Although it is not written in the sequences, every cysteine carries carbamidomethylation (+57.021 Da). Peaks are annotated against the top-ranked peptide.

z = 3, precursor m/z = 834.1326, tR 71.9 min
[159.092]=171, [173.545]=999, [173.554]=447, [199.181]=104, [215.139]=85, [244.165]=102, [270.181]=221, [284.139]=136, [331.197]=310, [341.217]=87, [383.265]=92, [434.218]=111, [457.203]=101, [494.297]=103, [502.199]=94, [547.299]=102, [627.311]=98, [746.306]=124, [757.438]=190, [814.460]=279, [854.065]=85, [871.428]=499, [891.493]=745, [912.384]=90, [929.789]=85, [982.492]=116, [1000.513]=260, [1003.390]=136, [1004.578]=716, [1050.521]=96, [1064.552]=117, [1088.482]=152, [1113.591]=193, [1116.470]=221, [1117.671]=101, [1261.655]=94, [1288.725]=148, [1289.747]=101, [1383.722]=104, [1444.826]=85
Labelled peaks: 891.493: y9, 1004.578: y10, 331.197: y3, 1000.513: b10, 270.181: internal GLV, 1113.591: b11, 1288.725: y13, 1383.722: b14, 494.297: b5-H2O, 244.165: y2, 1117.671: y11, 383.265: internal IGLV, 341.217: internal NII, 215.139: a2
Suggested sequence: EIGLVSACGIIVGNIIGSGIFVSPK
Probability correct: 90%
Also possible: none found
Elemental formula: C113H190N28O33S
Error: -0.4 ppm
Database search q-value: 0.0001
From protein: Large neutral amino acids transporter small subunit 2 (Slc7a8, Q9QXW9)
Protein positions: 38-62
Species: Mus musculus
Neutral mass: 2499.376 Da
Order taken from the database: E1-I10, G13-N14, G17-V22, P24-K25

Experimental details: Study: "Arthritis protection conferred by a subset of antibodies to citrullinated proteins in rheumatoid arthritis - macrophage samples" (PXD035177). Sample origin: Mus musculus. LPS-stimulated macrophage membrane/cytosolic protein extract immunoprecipitated with biotinylated antibodies on streptavidin beads; DTT/iodoacetamide, trypsin digestion, C18 desalting; nanoLC C18 50 cm, 80 min gradient, Orbitrap Fusion Lumos. Experimental condition: material: macrophage protein extract; treatment: LPS stimulation overnight; dose: 500 ng/ml LPS; extract: immunoprecipitation with biotinylated monoclonal antibody. Enzymatic digestion was performed using trypsin. The measurements used Orbitrap Fusion Lumos as the mass spectrometer and HCD for fragmentation.